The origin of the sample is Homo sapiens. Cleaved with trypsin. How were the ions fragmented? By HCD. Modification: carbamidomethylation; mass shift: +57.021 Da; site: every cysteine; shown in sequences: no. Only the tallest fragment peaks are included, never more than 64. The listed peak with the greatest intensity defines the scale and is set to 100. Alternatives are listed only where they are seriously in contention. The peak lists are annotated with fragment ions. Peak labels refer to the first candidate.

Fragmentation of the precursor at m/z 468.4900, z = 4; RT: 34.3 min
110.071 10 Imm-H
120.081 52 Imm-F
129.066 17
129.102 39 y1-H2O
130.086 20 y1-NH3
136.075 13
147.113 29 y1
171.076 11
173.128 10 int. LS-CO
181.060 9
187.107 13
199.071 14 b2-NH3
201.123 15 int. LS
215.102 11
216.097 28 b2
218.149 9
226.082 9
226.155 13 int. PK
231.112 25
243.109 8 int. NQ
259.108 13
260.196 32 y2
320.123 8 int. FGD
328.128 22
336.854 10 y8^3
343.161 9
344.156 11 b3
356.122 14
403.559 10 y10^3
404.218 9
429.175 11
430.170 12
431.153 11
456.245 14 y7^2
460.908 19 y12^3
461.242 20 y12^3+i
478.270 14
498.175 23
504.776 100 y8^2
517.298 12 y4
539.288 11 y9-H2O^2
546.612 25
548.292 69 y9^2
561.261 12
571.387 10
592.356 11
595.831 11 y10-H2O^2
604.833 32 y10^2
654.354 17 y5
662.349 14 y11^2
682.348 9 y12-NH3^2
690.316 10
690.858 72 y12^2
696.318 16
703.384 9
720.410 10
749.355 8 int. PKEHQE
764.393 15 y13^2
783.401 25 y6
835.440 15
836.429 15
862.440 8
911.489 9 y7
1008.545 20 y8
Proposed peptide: TNQFGDLSPKEHQELK
Estimated probability: 90%
Could also be: nothing close
Molecular formula: C81H127N23O28
Error: +4.7 ppm
Matched intensity: 67%
Species: Homo sapiens
Precursor neutral mass: 1869.931 Da